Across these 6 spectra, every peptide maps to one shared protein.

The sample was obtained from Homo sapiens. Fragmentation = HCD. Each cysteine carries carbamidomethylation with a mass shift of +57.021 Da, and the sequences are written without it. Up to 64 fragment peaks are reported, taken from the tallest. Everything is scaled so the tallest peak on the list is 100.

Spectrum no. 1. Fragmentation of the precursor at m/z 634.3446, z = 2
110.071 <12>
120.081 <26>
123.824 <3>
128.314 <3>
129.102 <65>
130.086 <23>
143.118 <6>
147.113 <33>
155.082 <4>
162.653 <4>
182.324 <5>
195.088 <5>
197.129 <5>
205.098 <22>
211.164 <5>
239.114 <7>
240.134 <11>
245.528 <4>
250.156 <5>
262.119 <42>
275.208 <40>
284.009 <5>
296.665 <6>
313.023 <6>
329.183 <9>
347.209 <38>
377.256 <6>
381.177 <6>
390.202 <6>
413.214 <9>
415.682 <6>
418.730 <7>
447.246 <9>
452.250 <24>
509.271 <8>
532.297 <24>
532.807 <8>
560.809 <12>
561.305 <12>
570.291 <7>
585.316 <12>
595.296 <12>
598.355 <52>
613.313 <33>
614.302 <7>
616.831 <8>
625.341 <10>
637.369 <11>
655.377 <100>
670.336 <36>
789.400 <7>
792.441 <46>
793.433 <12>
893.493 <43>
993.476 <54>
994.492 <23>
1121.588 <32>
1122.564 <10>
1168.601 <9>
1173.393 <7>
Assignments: imm. H at 110.071; imm. F at 120.081; y1-H2O at 129.102; y1-NH3 at 130.086; y1 at 147.113; int(GP) at 155.082; int(HG) at 195.088; b2 at 205.098; int(TH) at 239.114; b3 at 262.119; y2 at 275.208; int(GGIT) at 329.183; int(GPPE) at 381.177; y8^2 at 447.246; int(PPEK) at 452.250; y10^2 at 532.297; y11^2 at 560.809; a6 at 585.316; b6-H2O at 595.296; y5 at 598.355; b6 at 613.313; p-H2O^2 at 625.341; y6-H2O at 637.369; y6 at 655.377; b7 at 670.336; y7 at 792.441; y8 at 893.493; b10 at 993.476; b11 at 1121.588
Potential peptides: {"FGGITHGPPEKK": 0.99}

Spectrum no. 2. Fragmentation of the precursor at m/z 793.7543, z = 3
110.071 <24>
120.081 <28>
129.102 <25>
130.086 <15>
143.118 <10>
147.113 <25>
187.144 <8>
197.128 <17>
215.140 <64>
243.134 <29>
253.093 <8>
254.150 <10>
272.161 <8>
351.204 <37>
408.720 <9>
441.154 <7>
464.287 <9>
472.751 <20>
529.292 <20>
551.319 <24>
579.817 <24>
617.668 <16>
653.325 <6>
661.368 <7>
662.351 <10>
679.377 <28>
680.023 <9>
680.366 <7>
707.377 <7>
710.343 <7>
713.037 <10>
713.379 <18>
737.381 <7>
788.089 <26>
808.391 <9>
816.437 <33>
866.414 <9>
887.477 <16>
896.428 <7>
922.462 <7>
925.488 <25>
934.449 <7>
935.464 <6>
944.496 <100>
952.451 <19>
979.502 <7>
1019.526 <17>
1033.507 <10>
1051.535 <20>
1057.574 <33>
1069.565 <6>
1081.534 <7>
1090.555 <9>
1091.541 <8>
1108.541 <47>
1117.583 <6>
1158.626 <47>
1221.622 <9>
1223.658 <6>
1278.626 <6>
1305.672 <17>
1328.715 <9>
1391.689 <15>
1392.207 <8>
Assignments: imm. H at 110.071; imm. F at 120.081; y1-H2O at 129.102; y1-NH3 at 130.086; y1 at 147.113; a2 at 215.140; b2 at 243.134; int(HD) at 253.093; int(GIT-H2O) at 254.150; int(GIT) at 272.161; y3 at 351.204; y7^2 at 408.720; int(GMHD) at 441.154; y4 at 464.287; y9^2 at 472.751; y10^2 at 529.292; y5 at 551.319; y11^2 at 579.817; y6-H2O at 661.368; y6-NH3 at 662.351; y6 at 679.377; y20^3 at 680.023; p-NH3^3 at 788.089; y7 at 816.437; y8 at 887.477; y18^2 at 925.488; b9-H2O at 934.449; y9 at 944.496; b9 at 952.451; y20^2 at 1019.526; b10-H2O at 1033.507; b10 at 1051.535; y10 at 1057.574; b11 at 1108.541; y11 at 1158.626; b12 at 1221.622; y13 at 1328.715
Potential peptides: {"EIVGMHDLGVGITLGAHQSIGFK": 0.99}

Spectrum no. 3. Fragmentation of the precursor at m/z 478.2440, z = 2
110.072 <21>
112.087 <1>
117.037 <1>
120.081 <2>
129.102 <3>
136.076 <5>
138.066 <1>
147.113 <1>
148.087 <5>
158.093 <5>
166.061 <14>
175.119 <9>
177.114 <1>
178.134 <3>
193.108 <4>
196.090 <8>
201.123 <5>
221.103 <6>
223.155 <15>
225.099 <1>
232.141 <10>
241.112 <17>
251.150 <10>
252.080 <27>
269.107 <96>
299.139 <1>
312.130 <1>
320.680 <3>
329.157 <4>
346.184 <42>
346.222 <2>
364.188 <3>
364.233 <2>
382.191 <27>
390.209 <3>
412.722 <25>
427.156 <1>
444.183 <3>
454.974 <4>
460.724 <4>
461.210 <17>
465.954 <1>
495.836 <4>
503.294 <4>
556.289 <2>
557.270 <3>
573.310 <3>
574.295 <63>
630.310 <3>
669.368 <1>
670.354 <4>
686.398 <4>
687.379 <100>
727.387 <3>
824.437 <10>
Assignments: imm. H at 110.072; imm. R-NH3 at 112.087; y1-NH3 at 158.093; y1 at 175.119; int(HI-CO) at 223.155; y2 at 232.141; a2 at 241.112; int(HI) at 251.150; b2 at 269.107; y3-NH3 at 329.157; y3 at 346.184; int(HIL) at 364.233; b3 at 382.191; y7^2 at 412.722; y4-NH3 at 444.183; y4 at 461.210; y5-NH3 at 557.270; y5 at 574.295; y6-NH3 at 670.354; y6 at 687.379; y7 at 824.437
Potential peptides: {"MHILN[+0.9840]NGR": 0.95}

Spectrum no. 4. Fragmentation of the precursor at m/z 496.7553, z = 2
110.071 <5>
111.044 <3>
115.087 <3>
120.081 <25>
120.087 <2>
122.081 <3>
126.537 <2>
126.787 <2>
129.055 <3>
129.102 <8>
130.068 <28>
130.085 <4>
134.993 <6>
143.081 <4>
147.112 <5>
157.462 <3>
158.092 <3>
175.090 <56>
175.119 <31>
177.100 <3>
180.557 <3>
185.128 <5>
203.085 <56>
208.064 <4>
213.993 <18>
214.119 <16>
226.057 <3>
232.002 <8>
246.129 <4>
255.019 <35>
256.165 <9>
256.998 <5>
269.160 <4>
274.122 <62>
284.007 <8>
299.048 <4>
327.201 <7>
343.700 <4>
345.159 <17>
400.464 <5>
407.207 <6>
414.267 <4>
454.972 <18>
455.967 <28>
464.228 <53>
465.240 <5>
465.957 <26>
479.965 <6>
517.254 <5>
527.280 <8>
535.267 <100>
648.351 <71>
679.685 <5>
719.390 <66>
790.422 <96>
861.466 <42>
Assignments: int(AA-CO) at 115.087; int(AA) at 143.081; y1-NH3 at 158.092; a2 at 175.090; y1 at 175.119; int(AL) at 185.128; b2 at 203.085; int(AAA) at 214.119; a3 at 246.129; int(AAL) at 256.165; b3 at 274.122; int(AAAL) at 327.201; b4 at 345.159; y3 at 407.207; y4 at 464.228; y5-H2O at 517.254; y5 at 535.267; y6 at 648.351; y7 at 719.390; y8 at 790.422; y9 at 861.466
Potential peptides: {"MAAALAGTMR": 0.99}

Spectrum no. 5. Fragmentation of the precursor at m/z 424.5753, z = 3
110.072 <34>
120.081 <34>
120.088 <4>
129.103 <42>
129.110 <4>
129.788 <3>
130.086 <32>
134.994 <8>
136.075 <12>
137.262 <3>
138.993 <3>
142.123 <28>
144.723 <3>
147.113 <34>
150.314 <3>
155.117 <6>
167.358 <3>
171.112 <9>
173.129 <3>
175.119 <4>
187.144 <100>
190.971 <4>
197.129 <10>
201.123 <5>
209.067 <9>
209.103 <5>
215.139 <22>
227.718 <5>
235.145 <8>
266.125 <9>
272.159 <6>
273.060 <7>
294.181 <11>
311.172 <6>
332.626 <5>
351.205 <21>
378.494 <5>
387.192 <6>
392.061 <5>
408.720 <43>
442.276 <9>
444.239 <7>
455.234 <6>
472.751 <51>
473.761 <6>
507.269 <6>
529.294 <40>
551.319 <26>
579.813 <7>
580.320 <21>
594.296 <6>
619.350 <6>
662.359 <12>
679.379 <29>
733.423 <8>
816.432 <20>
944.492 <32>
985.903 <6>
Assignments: imm. H at 110.072; imm. F at 120.081; y1-H2O at 129.103; y1-NH3 at 130.086; y1 at 147.113; int(LG) at 171.112; int(SI-CO) at 173.129; a2 at 187.144; b2-H2O at 197.129; int(SI) at 201.123; int(AH) at 209.103; b2 at 215.139; int(HQ) at 266.125; int(TLG) at 272.159; y2 at 294.181; y3 at 351.205; y7^2 at 408.720; y8^2 at 444.239; y9^2 at 472.751; y10^2 at 529.294; y5 at 551.319; y11^2 at 579.813; y6-NH3 at 662.359; y6 at 679.379; y7 at 816.432; y9 at 944.492
Potential peptides: {"ITLGAHQSIGFK": 0.99}

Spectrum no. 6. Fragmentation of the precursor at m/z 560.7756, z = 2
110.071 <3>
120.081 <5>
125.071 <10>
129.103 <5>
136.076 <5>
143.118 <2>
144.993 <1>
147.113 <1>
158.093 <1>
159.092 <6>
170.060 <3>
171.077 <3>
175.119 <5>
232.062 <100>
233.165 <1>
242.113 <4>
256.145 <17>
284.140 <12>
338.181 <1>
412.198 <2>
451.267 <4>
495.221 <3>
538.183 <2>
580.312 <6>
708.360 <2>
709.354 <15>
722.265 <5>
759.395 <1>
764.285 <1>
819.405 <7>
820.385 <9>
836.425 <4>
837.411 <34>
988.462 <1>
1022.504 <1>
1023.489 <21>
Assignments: imm. Y at 136.076; y1-NH3 at 158.093; imm. W at 159.092; y1 at 175.119; a2 at 256.145; b2 at 284.140; y2 at 338.181; b3 at 412.198; y3 at 451.267; y4 at 580.312; y5 at 709.354; y6-H2O at 819.405; y6-NH3 at 820.385; y6 at 837.411; y7 at 1023.489
Potential peptides: {"PWQQ[+0.9840]ELYR": 0.99}

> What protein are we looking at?
Very long-chain specific acyl-CoA dehydrogenase, mitochondrial (ACADVL, P49748).

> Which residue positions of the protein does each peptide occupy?
EIVGMHDLGVGITLGAHQSIGFK (165-187), ITLGAHQSIGFK (176-187), FGGITHGPPEKK (288-299), MHILNNGR (334-341), MAAALAGTMR (344-353), PWQQELYR (625-632).

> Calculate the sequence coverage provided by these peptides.
9% of the protein: 61 of 655 residues.